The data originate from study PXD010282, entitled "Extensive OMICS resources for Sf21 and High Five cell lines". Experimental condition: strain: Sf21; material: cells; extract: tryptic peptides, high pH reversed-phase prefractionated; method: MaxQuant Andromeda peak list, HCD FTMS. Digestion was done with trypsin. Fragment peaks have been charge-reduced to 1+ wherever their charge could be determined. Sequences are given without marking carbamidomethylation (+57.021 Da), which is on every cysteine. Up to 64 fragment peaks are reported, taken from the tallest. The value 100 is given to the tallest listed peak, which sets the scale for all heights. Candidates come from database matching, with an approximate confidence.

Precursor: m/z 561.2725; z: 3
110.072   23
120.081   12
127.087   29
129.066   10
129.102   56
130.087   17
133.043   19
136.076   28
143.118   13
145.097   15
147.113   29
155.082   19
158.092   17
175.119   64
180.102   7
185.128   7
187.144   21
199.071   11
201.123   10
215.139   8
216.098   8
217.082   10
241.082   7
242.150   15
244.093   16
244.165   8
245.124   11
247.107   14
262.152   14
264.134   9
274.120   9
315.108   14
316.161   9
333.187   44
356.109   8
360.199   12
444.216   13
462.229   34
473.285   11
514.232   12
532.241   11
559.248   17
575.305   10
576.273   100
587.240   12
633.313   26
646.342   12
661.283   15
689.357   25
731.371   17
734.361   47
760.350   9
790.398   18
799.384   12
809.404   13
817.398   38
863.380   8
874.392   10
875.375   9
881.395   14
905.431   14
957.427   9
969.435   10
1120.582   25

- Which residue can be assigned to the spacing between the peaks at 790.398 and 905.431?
  The gap is 115.033, which matches aspartate (D), residue mass 115.027.

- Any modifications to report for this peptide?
  No.

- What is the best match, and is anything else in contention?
  1. QYKEEVDTLNEASR	99%

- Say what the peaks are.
  Y immonium: 136.076
y1-NH3+: 158.092
y1+: 175.119
int TL-CO: 187.144
int DT-H2O: 199.071
int TL: 215.139
int NE-CO: 216.098
int DT: 217.082
int NE: 244.093
y2-NH3+: 245.124
y2+: 262.152
a2+: 264.134
b2-H2O+: 274.120
y3-NH3+: 316.161
y3+: 333.187
y4-H2O+: 444.216
y4+: 462.229
b4-NH3+: 532.241
y5-NH3+: 559.248
y5+: 576.273
b5-NH3+: 661.283
y6+: 689.357
b6-NH3+: 760.350
y7+: 790.398
b7-H2O+: 874.392
b7-NH3+: 875.375
y8+: 905.431

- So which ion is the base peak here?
  You are looking at y5+ at m/z 576.273, which corresponds to the last 5 residues (NEASR), charge 1+.

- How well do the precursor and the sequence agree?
  From the calculated m/z, 561.2724, an error of +0.1 ppm follows.